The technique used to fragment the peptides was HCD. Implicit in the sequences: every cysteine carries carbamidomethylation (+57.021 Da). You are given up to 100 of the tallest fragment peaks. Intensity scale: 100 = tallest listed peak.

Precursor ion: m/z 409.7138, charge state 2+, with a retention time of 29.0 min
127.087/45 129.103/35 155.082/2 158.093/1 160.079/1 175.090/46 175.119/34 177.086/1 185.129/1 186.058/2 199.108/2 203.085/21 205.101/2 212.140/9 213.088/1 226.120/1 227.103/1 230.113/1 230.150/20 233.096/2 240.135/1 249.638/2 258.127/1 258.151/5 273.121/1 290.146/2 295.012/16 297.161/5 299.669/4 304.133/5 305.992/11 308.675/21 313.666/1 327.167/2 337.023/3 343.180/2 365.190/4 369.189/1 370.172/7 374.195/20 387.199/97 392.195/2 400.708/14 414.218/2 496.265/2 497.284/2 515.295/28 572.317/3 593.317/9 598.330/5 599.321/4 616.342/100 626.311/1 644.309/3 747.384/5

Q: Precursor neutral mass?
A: The m/z less the proton mass (1.00728), all multiplied by 2, is 817.413 Da.

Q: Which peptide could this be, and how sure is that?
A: AMTKPDR
Certainty: 99%

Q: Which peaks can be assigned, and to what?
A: 616.342 [y5], 387.199 [y3], 175.090 [a2], 175.119 [y1], 515.295 [y4], 203.085 [b2], 308.675 [y5 2+], 230.150 [TK internal], 374.195 [y6 2+], 400.708 [prec-H2O 2+], 212.140 [TK-H2O internal], 370.172 [y3-NH3], 304.133 [b3], 747.384 [y6], 258.151 [y4 2+], 598.330 [y5-H2O], 299.669 [y5-H2O 2+], 599.321 [y5-NH3], 365.190 [y6-H2O 2+], 644.309 [b6], 233.096 [MT internal], 290.146 [y2], 414.218 [b4-H2O], 497.284 [y4-H2O], 249.638 [y4-NH3 2+], 205.101 [MT-CO internal], 213.088 [PD internal], 273.121 [y2-NH3], 158.093 [y1-NH3], 369.189 [y3-H2O]

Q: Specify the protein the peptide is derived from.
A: Cytoplasmic dynein 1 heavy chain 1 (DYNC1H1, Q14204), residues 2040 to 2046.

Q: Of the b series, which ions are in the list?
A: b2, b3 and b6.

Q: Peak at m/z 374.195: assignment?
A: Peak m/z 374.195 -> y6 2+: the last 6 residues (MTKPDR), charge 2+.

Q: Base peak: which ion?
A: m/z 616.342 is identified as y5, representing the last 5 residues (TKPDR), charge 1+.